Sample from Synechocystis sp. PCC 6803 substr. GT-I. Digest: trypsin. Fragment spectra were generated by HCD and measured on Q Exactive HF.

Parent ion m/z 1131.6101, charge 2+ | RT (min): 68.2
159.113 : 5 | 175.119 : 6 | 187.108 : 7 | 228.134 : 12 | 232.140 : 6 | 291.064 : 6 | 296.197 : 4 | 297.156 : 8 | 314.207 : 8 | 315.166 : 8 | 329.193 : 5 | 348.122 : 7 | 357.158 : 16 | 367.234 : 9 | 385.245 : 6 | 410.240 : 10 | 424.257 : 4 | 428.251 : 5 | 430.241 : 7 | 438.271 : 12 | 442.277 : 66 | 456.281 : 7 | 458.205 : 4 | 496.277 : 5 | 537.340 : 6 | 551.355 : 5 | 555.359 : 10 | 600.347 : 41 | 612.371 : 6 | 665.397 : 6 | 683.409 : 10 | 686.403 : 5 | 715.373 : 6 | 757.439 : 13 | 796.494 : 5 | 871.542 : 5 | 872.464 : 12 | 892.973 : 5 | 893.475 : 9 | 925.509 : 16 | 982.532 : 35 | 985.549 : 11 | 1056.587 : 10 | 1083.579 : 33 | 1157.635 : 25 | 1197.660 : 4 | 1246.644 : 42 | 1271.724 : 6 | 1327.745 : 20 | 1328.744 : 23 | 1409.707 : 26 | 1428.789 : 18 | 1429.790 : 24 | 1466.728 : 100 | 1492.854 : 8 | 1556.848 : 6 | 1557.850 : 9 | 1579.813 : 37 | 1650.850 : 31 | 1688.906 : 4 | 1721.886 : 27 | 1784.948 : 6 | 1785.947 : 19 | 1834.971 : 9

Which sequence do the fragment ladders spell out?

Precursor m/z 1131.6101, charge 2+, neutral mass 2261.206 Da.

Reading the y ions from the C-terminus, with water plus a proton (19.018) as the start:
y1 175.119: +156.101 = R
y3 329.193: +154.074 = possibly G + P
y4 430.241: +101.048 = T
y6 600.347: +170.106 = possibly A + V, or G + L/I
y7 715.373: +115.026 = D
y9 925.509: +210.136 = possibly L/I + P
y10 982.532: +57.023 = G
y11 1083.579: +101.047 = T
y12 1246.644: +163.065 = Y
y13 1409.707: +163.063 = Y
y14 1466.728: +57.021 = G
y15 1579.813: +113.085 = L/I
y16 1650.850: +71.037 = A
y17 1721.886: +71.036 = A
y18 1834.971: +113.085 = L/I
Interval from the last y ion to the full peptide (MH+): 427.24 = a gap, not read here

Beginning at a proton (1.007), read the b ions from the N-terminus:
b2 228.134: +227.127 = possibly A + R, or L/I + N, or Q + V
b3 315.166: +87.032 = S
b4 428.251: +113.085 = L/I
b6 612.371: +184.120 = possibly A + L/I
b7 683.409: +71.038 = A
b8 796.494: +113.085 = L/I

Result: (227.127 Da)SLLAALGYYTG(210.136 Da)D(170.106 Da)T(154.074 Da)R, incomplete where a mass is shown. Read L as L or I.

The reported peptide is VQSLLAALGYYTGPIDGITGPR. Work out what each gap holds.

VQ accounts for the 227.127 gap (calc. 227.127).
PI accounts for the 210.136 gap (calc. 210.137).
GI accounts for the 170.106 gap (calc. 170.106).
GP accounts for the 154.074 gap (calc. 154.074).
Total: 2261.206 Da calculated, 2261.206 Da from the precursor.

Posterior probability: 0.99
Matched peaks: 175.119: y1 +R; 329.193: y3 +GP; 430.241: y4 +T; 600.347: y6 +GI; 715.373: y7 +D; 925.509: y9 +PI; 982.532: y10 +G; 1083.579: y11 +T; 1246.644: y12 +Y; 1409.707: y13 +Y; 1466.728: y14 +G; 1579.813: y15 +L; 1650.850: y16 +A; 1721.886: y17 +A; 1834.971: y18 +L; 228.134: b2 +VQ; 315.166: b3 +S; 428.251: b4 +L; 612.371: b6 +LA; 683.409: b7 +A; 796.494: b8 +L; 297.156: b3-18; 410.240: b4-18; 665.397: b7-18; 296.197: internal-SLL-18; 314.207: internal-SLL; 385.245: internal-SLLA; 496.277: internal-PIDGI